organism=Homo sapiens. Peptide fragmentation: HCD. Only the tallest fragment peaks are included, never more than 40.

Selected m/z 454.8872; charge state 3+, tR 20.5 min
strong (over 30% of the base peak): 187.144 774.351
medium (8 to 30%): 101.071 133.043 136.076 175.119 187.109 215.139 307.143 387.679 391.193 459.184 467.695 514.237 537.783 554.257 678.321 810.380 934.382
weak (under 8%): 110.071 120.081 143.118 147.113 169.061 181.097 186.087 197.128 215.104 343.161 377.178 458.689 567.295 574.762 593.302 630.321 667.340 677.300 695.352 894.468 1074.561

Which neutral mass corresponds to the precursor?
Mass (neutral) 1361.640 Da, computed as (m/z − 1.00728) × 3.

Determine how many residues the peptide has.
Residues: 11.

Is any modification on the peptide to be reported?
Yes. Modification list: carbamidomethylation on C5.

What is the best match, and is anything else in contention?
TLTLC[Carbamidomethyl]PYHSDR
Probability: 0.99
Other contenders: none in contention

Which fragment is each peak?
y1 +R = 175.119; y3 +SD = 377.178; y4 +H = 514.237; y5 +Y = 677.300; y6 +P = 774.351; y6^2+ = 387.679; y7 +C[Carbamidomethyl] = 934.382; y7^2+ = 467.695; y9^2+ +TL = 574.762; b2 +TL = 215.139; y7-H2O^2+ = 458.689; y7-NH3^2+ = 459.184; b2-H2O = 197.128; a2 = 187.144; immonium H = 110.071; immonium C(cam) = 133.043; immonium Y = 136.076

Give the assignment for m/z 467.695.
mz=467.695; ion=y7^2+; description=the last 7 residues (CPYHSDR), charge 2+

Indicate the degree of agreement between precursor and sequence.
The theoretical value, m/z 454.8872, yields a relative error of 0.0 ppm.

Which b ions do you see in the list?
b2.